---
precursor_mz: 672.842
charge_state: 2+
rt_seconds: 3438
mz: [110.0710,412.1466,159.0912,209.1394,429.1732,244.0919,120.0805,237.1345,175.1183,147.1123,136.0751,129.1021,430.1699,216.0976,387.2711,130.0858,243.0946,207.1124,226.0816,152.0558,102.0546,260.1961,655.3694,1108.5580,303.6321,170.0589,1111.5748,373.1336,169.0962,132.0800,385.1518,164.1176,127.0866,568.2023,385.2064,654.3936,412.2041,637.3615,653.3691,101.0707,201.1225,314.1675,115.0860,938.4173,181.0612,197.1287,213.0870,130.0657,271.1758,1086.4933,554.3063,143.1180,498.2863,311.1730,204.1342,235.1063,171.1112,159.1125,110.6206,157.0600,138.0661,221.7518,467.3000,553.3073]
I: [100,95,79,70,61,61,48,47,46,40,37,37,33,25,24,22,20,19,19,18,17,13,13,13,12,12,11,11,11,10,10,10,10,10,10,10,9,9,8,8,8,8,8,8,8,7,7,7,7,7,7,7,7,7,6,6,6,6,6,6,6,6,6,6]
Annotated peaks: 147.11 y1 +K, 260.20 y2 +L, 637.36 y5 +TEF, 1108.56 y9, 237.13 b2 +HV, 938.42 b8, 129.10 y1-H2O, 130.09 y1-NH3, 209.14 a2, 373.13 int. NEE, 102.05 immonium E, 110.07 immonium H, 120.08 immonium F
Candidates:
* HVNEEVTEFLK	high, 99%
Calculated monoisotopic mass: 1343.6721 Da
Intensity explained: 34%
Cleavages seen: 5 of 10
Observed mass: 1343.669 Da

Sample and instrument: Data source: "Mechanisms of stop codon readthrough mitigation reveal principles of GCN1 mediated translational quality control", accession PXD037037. The study covers Caenorhabditis elegans and Homo sapiens. Digested with trypsin. The spectra come from Q Exactive HF, and fragmentation was by HCD.